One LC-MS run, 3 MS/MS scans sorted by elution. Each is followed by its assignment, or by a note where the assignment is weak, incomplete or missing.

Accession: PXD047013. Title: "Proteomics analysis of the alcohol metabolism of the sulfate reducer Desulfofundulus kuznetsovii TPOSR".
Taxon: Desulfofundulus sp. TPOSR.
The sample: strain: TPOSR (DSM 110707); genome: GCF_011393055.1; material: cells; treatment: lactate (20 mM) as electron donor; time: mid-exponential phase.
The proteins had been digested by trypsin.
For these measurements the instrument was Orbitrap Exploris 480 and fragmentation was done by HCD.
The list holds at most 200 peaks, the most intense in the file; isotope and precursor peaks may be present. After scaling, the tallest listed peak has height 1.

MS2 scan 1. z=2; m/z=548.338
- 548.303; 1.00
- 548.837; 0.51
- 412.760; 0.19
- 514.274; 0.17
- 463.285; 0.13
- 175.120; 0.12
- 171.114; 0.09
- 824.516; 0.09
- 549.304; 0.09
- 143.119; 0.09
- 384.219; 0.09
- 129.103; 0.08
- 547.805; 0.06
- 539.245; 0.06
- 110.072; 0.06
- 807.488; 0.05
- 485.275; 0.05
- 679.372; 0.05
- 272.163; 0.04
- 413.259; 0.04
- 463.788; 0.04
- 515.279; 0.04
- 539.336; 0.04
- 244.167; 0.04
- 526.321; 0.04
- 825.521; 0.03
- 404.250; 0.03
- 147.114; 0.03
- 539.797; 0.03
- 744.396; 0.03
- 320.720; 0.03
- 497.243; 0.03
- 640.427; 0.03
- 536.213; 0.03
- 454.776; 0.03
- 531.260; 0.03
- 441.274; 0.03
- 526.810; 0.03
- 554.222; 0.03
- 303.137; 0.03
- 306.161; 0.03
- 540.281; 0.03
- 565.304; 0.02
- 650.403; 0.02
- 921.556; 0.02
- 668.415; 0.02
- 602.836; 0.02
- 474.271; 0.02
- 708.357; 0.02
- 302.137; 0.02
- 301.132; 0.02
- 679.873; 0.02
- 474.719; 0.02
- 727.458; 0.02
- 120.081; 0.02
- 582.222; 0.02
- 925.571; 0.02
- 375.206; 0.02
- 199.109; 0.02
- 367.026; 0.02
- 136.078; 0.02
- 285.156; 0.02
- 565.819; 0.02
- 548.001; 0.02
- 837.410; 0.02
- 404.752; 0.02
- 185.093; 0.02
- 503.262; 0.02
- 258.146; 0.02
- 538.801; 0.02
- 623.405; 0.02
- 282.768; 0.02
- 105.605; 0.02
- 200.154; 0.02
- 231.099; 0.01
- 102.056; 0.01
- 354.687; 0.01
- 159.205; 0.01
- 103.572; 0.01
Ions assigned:
ion	m/z
y1+	175.12
y5+	640.43
y5++	320.72
y6+	727.46
y7+	824.52
y7++	412.76
y8+	925.57
y8++	463.29
b2+	171.11
b3+	272.16
b9+	921.56
y5-NH3+	623.41
y7-NH3+	807.49
y7-NH3++	404.25
y8-NH3++	454.78
a2+	143.12
a3+	244.17
parent-H2O++	539.34
internal PS	185.09
internal TP	199.11
internal PSPVIR	650.40
y7-NH3++ iso1	404.75
y7++ iso1	413.26
y8++ iso1	463.79
y7+ iso1	825.52
Match: AVTPSPVIRR (confidence 0.75)
Precursor neutral mass: 1094.661 Da

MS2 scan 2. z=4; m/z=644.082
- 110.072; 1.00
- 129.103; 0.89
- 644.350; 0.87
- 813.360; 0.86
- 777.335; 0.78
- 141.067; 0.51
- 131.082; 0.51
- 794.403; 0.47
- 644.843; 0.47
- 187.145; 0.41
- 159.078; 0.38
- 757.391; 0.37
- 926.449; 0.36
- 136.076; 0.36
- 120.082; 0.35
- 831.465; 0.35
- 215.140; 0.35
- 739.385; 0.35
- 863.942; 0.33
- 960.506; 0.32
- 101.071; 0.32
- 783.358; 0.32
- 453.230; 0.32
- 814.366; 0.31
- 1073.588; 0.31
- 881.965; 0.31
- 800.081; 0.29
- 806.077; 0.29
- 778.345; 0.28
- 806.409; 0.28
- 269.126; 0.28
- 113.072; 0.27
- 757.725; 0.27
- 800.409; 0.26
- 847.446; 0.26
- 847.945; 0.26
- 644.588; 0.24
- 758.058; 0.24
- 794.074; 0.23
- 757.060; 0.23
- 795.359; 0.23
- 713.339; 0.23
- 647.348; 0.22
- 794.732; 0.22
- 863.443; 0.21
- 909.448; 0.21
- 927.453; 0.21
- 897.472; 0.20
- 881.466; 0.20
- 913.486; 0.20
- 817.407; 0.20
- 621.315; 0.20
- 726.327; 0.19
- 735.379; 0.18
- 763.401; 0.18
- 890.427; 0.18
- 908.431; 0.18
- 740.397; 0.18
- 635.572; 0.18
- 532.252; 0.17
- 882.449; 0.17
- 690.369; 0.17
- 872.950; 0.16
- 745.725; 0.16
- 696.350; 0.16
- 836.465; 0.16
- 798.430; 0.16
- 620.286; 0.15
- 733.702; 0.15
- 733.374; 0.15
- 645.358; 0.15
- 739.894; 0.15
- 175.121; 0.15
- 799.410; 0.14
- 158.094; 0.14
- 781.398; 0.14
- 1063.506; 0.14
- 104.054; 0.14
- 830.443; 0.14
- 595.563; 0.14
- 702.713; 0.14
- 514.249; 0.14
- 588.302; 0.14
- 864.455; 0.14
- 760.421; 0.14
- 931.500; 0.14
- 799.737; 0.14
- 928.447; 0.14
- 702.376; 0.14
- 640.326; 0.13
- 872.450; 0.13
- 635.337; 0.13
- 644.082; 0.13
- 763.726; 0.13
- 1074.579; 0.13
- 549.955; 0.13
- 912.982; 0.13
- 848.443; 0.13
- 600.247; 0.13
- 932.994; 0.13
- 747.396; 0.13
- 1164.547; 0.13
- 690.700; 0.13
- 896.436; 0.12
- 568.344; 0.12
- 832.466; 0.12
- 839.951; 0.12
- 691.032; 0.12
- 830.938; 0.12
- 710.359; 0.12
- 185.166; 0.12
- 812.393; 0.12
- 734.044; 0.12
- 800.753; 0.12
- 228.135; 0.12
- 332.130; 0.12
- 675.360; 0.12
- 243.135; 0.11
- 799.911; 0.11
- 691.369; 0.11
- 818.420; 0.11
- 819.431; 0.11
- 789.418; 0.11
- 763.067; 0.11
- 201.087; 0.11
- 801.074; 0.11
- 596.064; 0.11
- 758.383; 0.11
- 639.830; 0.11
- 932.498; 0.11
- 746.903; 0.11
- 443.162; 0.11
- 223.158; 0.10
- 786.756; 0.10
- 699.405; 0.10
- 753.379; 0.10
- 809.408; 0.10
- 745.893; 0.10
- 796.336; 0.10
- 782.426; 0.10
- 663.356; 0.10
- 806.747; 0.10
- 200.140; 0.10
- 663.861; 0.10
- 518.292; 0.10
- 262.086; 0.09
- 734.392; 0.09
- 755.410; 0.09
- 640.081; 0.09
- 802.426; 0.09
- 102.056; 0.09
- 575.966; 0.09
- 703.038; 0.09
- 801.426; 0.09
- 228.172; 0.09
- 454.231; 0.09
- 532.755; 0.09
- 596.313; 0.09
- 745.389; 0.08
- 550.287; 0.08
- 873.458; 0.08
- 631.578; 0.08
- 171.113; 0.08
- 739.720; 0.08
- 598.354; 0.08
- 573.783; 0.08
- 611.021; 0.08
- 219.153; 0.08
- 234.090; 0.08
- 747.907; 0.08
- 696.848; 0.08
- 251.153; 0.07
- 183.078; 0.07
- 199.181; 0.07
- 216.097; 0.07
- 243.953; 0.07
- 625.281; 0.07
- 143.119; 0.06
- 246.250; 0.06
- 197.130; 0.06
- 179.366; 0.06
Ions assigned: none
Match: not identified
Precursor neutral mass: 2572.299 Da

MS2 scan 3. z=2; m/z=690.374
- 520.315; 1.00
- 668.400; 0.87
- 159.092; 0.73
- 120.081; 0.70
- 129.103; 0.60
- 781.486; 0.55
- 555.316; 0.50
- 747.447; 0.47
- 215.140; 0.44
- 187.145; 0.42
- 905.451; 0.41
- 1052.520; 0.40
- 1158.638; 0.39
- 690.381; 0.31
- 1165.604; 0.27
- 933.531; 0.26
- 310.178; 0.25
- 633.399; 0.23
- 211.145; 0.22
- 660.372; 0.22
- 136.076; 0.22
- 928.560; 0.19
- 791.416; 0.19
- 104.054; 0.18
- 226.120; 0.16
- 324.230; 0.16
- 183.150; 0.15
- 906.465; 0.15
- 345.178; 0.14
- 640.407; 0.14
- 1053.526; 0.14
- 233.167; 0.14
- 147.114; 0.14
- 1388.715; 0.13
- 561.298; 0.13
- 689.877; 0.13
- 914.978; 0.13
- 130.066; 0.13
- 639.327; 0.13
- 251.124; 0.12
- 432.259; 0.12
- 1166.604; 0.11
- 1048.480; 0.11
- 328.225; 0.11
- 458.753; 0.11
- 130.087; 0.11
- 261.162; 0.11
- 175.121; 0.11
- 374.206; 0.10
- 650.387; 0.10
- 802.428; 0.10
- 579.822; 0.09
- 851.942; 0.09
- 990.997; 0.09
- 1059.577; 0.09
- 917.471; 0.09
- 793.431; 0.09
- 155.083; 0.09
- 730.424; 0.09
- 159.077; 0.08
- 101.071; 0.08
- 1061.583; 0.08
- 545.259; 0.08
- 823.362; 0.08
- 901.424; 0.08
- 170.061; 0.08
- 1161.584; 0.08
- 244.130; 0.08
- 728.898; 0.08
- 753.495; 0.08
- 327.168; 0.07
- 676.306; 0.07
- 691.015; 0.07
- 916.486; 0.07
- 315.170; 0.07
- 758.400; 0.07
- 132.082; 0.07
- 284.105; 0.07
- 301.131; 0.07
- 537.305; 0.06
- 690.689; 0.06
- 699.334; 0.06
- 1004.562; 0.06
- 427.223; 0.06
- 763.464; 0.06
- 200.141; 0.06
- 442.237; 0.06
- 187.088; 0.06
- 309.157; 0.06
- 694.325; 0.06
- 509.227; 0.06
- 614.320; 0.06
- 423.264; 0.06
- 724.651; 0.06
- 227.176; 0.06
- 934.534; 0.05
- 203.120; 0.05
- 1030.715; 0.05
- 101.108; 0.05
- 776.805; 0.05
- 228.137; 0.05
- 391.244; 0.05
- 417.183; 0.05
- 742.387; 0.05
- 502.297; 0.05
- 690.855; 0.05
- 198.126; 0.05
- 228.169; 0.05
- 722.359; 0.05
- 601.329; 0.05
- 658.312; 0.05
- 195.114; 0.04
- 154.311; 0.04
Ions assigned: none
Match: no reliable match
Precursor neutral mass: 1378.733 Da
A peptide near this m/z would explain some peaks: KSEPIIIFMADKTEPGAWNLPLYK, 4+, precursor 691.13. Ions: y1+ 147.11, y2+ 310.18, b3+ 345.18, y3+ 423.26, y4+ 520.32, b5+ 555.32, y5+ 633.40, b6+ 668.40, b7+ 781.49, y8+ 1004.56, y9+ 1061.58, y10+ 1158.64, y12+ 1388.72